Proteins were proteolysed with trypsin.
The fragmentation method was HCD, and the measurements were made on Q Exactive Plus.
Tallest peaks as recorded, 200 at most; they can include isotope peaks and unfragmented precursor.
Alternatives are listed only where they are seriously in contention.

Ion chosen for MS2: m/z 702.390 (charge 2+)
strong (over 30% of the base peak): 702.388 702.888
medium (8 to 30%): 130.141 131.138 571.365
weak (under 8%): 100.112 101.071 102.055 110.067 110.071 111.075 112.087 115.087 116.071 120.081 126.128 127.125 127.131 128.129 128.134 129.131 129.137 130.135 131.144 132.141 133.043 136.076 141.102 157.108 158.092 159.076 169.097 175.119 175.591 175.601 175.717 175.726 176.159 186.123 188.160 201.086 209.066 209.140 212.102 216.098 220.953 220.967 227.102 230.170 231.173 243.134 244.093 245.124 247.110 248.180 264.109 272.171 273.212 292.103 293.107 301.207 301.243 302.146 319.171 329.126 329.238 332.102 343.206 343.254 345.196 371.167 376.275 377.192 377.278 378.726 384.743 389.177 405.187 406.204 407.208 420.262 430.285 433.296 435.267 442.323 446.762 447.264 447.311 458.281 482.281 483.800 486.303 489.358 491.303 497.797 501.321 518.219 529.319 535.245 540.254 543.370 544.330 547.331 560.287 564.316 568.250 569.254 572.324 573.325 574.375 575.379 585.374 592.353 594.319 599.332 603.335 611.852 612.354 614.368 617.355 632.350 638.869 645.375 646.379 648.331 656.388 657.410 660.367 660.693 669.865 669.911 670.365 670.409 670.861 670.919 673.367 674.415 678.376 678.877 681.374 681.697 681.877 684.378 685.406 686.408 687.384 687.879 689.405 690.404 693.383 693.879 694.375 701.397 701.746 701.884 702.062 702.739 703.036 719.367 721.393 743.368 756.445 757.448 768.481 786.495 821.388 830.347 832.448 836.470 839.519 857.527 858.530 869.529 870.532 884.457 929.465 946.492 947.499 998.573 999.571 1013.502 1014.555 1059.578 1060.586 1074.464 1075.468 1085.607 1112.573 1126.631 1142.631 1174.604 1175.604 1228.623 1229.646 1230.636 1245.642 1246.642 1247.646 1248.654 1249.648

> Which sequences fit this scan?
(tmt)-DINLALESGSR
Conf.: almost certain

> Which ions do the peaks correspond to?
precursor++ = 702.388; precursor++ iso1 = 702.888; reporter = 130.141; reporter = 131.138; intact tag = 230.170; reporter = 126.128; reporter = 130.135; reporter = 127.125; reporter = 129.131; y4 = 406.204; b1 = 345.196; y1 = 175.119; reporter = 128.134; precursor-H2O++ = 693.383; b5 = 756.445; precursor-H2O++ iso1 = 693.879; b7 = 998.573; y10 = 1059.578; b3 = 572.324; b6 = 869.529; b4 = 685.406; b2 = 458.281; y9 = 946.492; y7 = 719.367; precursor-H2O++ iso2 = 694.375; y1-NH3 = 158.092; b7 iso1 = 999.571; y3-NH3 = 302.146; y10 iso1 = 1060.586; y8 = 832.448; y4-NH3 = 389.177; a2 = 430.285; immonium R-NH3 = 112.087; y4 iso1 = 407.208; b6 iso1 = 870.532; reporter = 129.137; y2-NH3 = 245.124; b5 iso1 = 757.448; a4 = 657.410; immonium E = 102.055; y6 = 648.331; b10 = 1229.646; intact tag iso1 = 231.173; reporter = 131.144; reporter = 127.131; y1-H2O = 157.108; reporter = 128.129; y5 = 535.245; b8 = 1085.607; y9 iso1 = 947.499; y5-NH3 = 518.219; b9 = 1142.631; reporter iso1 = 132.141; y3 = 319.171; b3 iso1 = 573.325; y9-NH3 = 929.465; a3 = 544.330; b4 iso1 = 686.408
Likely also present: (tmt)-GITIATAHVEYETDK(tmt) (3+), giving y1 = 376.275; y2 = 491.303; b3 = 501.321; y3 = 592.353; y4 = 721.393; b6 = 786.495; b7 = 857.527; y5 = 884.457; y6 = 1013.502; y7 = 1112.573